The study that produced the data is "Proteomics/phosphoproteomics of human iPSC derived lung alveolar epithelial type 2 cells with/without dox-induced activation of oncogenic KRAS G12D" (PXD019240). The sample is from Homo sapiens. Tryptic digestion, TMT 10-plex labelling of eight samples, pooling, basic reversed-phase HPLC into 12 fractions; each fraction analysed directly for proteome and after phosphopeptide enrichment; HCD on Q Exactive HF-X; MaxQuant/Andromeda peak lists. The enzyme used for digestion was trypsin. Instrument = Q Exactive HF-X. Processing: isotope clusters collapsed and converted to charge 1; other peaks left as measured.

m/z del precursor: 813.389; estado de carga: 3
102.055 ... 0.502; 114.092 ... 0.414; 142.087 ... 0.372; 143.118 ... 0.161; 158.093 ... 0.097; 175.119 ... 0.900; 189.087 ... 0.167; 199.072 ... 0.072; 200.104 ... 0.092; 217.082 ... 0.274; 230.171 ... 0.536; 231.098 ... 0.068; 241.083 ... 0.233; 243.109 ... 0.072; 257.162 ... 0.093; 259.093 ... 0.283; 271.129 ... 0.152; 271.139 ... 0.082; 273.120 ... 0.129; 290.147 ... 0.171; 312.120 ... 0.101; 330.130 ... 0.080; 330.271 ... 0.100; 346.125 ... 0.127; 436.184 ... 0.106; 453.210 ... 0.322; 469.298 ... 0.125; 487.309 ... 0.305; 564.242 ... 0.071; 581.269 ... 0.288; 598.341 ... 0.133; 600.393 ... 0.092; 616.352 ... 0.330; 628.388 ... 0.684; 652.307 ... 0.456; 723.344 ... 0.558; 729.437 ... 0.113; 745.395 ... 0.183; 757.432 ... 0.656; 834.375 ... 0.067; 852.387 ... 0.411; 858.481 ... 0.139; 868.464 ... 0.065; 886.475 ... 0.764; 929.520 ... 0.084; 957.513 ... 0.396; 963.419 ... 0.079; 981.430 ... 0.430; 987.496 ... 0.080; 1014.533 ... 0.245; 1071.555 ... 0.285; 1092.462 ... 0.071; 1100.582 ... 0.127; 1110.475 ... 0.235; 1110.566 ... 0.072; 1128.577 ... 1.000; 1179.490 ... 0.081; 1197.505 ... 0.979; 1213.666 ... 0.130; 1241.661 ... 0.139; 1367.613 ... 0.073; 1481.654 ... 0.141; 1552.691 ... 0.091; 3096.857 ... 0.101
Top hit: [+42.0106]-VEK[+229.1629]EEAGGGISEEEAAQYDR (confident)
Modifications: acetylation on the N-terminus and a TMT 6/10/11-plex tag on K3
Formula: C99[13C]4H161N26[15N]O41
Explained intensity: 97%
Bond coverage: 19 of 19
Protein: SUMO-activating enzyme subunit 1 (SAE1, Q9UBE0)
Taxon: Homo sapiens
Matched peaks:
1128.577,b9
1197.505,y10
175.119,y1
886.475,b5
628.388,b3
757.432,b4
723.344,y6
230.171,intact tag
102.055,immonium E
652.307,y5
981.430,y8
114.092,a1
852.387,y7
957.513,b6
142.087,b1
616.352,EK[+229.1629]E internal
453.210,y3
487.309,EK[+229.1629] internal
581.269,y4
1071.555,b8
259.093,EE internal
217.082,SE internal
1014.533,b7
1110.475,y9
241.083,EE-H2O internal
745.395,EK[+229.1629]EE internal
290.147,y2
189.087,SE-CO internal
271.129,b2
1481.654,y14
1241.661,b10
858.481,a5
598.341,EK[+229.1629]E-H2O internal
1213.666,a10
273.120,y2-NH3
1100.582,a9
346.125,SEE internal
469.298,EK[+229.1629]-H2O internal
729.437,a4
436.184,y3-NH3
312.120,EEA-H2O internal
158.093,y1-NH3
200.104,AQ internal
600.393,a3
1552.691,y15
929.520,a6
271.139,AAQ internal
1179.490,y10-H2O
330.130,EEA internal
963.419,y8-H2O
1367.613,y12
199.072,SE-H2O internal
1110.566,b9-H2O
243.109,AGGG internal
564.242,y4-NH3
1092.462,y9-H2O
231.098,EE-CO internal
834.375,y7-H2O
868.464,b5-H2O